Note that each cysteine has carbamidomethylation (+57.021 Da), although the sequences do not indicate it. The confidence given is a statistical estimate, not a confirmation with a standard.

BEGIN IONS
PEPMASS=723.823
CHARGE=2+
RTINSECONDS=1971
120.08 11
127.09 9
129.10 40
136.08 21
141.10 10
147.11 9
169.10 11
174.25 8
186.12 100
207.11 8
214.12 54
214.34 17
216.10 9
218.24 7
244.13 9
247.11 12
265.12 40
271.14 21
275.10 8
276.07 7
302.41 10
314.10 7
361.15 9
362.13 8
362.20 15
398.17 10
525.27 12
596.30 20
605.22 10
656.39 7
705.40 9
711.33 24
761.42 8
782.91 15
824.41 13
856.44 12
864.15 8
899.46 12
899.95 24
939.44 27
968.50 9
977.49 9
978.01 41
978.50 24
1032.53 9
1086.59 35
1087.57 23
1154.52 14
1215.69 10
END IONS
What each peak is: 129.10 = y_1-H2O; 136.08 = imm(Y); 147.11 = y_1; 265.12 = a_2; 275.10 = b_2-H2O; 362.13 = b_3-H2O; 362.20 = y_3; 525.27 = y_4; 596.30 = y_5; 605.22 = b_5-H2O; 711.33 = y_6; 824.41 = y_7; 939.44 = y_8; 1154.52 = y_10
Sequence: EYSQDLDAYNTK
Certainty: 99%
Alternative assignments: none found
Modified residues: none
Calculated monoisotopic mass: 1445.6311 Da
Bond coverage: 8 of 11
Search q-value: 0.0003
From protein: Apolipoprotein B-100 (APOB, P04114)
Location: 1991-2002
Organism: Homo sapiens
Specificity: one end was not made by the enzyme

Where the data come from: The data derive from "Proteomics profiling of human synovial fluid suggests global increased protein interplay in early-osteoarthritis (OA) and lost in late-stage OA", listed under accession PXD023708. Organism: Homo sapiens. Enzyme used for proteolysis: trypsin. Instrument and fragmentation method: Q Exactive HF-X, HCD.